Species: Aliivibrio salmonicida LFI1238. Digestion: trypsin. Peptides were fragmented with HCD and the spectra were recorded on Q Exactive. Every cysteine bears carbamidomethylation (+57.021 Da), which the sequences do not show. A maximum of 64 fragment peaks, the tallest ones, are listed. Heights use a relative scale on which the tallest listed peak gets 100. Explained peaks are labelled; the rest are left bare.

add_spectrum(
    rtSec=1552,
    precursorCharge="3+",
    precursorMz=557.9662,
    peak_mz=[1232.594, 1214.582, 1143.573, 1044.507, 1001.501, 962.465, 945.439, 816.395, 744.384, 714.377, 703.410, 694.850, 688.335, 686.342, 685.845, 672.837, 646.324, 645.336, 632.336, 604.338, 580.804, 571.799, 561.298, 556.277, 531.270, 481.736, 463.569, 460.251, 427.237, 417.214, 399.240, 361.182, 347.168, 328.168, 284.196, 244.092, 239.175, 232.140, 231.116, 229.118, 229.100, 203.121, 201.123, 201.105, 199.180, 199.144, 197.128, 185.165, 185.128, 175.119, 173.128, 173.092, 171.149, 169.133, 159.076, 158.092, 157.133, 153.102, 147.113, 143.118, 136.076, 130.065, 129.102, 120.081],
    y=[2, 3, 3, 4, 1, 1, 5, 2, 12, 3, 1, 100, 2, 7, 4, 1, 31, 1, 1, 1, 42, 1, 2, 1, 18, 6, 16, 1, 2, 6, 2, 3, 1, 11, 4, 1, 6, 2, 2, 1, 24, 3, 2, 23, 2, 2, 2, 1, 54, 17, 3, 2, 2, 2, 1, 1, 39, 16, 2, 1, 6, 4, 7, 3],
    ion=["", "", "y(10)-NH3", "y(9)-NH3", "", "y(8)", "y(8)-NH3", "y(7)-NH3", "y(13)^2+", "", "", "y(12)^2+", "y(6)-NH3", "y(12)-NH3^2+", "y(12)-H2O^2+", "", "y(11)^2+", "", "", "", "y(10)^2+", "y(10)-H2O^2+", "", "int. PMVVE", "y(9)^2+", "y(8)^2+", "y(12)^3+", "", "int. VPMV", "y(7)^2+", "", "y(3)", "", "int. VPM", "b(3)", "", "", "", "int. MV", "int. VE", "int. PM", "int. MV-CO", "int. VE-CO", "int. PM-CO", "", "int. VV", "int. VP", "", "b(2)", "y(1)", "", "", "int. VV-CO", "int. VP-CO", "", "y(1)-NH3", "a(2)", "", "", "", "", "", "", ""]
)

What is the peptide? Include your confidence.
ALVPMVVEQTSRGER
Confidence in the match: high, 99%